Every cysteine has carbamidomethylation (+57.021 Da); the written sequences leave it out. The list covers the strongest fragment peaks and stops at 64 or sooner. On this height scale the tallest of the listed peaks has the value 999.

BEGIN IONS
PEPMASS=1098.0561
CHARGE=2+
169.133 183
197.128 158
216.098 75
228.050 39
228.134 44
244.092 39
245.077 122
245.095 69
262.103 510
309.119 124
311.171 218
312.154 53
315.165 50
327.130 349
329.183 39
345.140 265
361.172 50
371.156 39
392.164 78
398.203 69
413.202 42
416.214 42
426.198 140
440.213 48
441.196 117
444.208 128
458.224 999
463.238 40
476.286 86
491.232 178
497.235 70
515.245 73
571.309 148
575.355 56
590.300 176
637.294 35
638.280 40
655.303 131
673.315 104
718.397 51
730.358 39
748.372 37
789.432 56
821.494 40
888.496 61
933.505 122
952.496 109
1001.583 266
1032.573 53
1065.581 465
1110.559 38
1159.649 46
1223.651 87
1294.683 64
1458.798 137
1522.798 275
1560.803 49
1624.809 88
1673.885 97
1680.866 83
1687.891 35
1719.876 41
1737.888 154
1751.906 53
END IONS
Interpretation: ESQVAGTPM(+15.99)FVVKAYLPVNE
Probability correct: 99%
Modifications: oxidation on M9 | Explained intensity: 76% | Cleavages seen: 10 of 19 | Protein: Elongation factor 2 (EEF2, P13639) | Taxon: Homo sapiens
Fragment assignments: 262.103 = y2; 361.172 = y3; 458.224 = y4; 571.309 = y5; 933.505 = y8; 1032.573 = y9; 1522.798 = y13; 1680.866 = y15; 1751.906 = y16; 345.140 = b3; 444.208 = b4; 515.245 = b5; 673.315 = b7; 1624.809 = b15; 1737.888 = b16; 244.092 = y2-H2O; 245.077 = y2-NH3; 440.213 = y4-H2O; 441.196 = y4-NH3; 1458.798 = y13-CH4SO; 327.130 = b3-H2O; 426.198 = b4-H2O; 497.235 = b5-H2O; 655.303 = b7-H2O; 1560.803 = b15-CH4SO; 1673.885 = b16-CH4SO; 1719.876 = b16-H2O; 416.214 = a4; 169.133 = internal-PV-CO; 197.128 = internal-PV; 216.098 = internal-SQ; 228.134 = internal-QV; 245.095 = internal-PM(+15.99); 311.171 = internal-PVN; 315.165 = internal-SQV; 329.183 = internal-VAGT; 392.164 = internal-PM(+15.99)F; 476.286 = internal-KAYL; 491.232 = internal-PM(+15.99)FV; 590.300 = internal-PM(+15.99)FVV; 718.397 = internal-PM(+15.99)FVVK

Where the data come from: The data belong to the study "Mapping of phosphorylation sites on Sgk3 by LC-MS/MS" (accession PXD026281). Taxon: Homo sapiens. Digestion of the proteins employed Glu-C. Instrument | Q Exactive. Where isotope peaks gave a fragment's charge, it was converted to its singly charged m/z.